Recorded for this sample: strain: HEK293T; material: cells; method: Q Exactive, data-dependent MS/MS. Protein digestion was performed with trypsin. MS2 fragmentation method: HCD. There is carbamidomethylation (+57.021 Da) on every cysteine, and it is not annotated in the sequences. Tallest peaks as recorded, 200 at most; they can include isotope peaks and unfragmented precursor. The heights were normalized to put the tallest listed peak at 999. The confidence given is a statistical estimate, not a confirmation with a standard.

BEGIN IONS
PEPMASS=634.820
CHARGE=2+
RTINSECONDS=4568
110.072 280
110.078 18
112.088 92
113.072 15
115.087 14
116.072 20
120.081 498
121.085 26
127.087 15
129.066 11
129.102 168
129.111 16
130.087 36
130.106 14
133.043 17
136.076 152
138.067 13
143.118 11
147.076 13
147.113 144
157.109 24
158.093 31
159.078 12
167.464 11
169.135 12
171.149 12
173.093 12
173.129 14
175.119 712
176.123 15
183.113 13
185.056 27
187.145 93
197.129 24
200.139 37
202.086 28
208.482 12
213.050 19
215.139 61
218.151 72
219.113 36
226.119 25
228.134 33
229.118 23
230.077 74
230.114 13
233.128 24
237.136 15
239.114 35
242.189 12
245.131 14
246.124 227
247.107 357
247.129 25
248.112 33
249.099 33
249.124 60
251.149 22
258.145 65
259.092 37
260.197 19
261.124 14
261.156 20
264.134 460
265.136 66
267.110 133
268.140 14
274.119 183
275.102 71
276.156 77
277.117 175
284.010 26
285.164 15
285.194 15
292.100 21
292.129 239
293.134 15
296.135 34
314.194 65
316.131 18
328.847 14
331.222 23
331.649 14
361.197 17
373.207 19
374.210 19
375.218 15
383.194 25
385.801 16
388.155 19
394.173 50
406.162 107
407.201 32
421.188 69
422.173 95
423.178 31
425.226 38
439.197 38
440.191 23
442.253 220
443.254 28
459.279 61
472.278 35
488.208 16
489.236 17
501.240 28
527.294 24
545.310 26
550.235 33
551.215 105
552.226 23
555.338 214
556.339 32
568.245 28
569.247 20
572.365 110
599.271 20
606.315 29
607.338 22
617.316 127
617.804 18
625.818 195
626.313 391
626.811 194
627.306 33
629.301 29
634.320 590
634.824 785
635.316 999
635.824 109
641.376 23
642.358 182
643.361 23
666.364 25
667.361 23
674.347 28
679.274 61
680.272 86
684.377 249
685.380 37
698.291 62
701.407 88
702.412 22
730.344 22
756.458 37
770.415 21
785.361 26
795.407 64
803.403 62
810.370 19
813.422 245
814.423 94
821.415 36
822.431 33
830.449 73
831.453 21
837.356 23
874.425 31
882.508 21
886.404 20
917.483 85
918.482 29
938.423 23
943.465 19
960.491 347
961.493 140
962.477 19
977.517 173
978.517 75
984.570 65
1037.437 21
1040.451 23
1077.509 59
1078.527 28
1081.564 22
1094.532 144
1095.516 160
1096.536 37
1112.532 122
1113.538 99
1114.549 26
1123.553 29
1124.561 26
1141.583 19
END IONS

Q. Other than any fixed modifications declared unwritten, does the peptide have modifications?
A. The answer is no.

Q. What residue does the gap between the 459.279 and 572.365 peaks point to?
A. The gap equals 113.086 and corresponds to leucine or isoleucine (L/I), which has a residue mass of 113.084.

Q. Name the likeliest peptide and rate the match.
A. QYFEEIQRR
Assignment confidence: 0.90

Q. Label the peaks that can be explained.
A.
112.088  imm(R-NH3)
120.081  imm(F)
121.085  imm(F) M+1
136.076  imm(Y)
157.109  y1-H2O
158.093  y1-NH3
175.119  y1
176.123  y1 M+1
249.124  internal-FE-CO
259.092  internal-EE
264.134  a2
265.136  a2 M+1
274.119  b2-H2O
275.102  b2-NH3
277.117  internal-FE
292.129  b2
293.134  b2 M+1
314.194  y2-NH3
331.222  y2
406.162  internal-FEE
421.188  b3-H2O
422.173  b3-NH3
423.178  b3-NH3 M+1
439.197  b3
442.253  y3-NH3
443.254  y3-NH3 M+1
459.279  y3
527.294  internal-EIQR
550.235  b4-H2O
551.215  b4-NH3
555.338  y4-NH3
556.339  y4-NH3 M+1
568.245  b4
569.247  b4 M+1
572.365  y4
625.818  prec-H2O^2+
626.313  prec-NH3^2+
626.811  prec-NH3^2+ M+1
634.824  prec^2+
679.274  b5-H2O
684.377  y5-NH3
685.380  y5-NH3 M+1
701.407  y5
702.412  y5 M+1
810.370  b6
813.422  y6-NH3
814.423  y6-NH3 M+1
830.449  y6
831.453  y6 M+1
938.423  b7
960.491  y7-NH3
961.493  y7-NH3 M+1
977.517  y7
978.517  y7 M+1
1077.509  b8-NH3
1094.532  b8
1123.553  y8-NH3
1124.561  y8-NH3 M+1

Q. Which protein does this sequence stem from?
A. Nuclear receptor coactivator 5 (NCOA5, Q9HCD5), residues 183 to 191.

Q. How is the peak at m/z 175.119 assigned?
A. The ion at m/z 175.119 is y1, corresponding to the last residue (R), charge 1+.

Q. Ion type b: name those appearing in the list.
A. b2, b3, b4, b6, b7 and b8.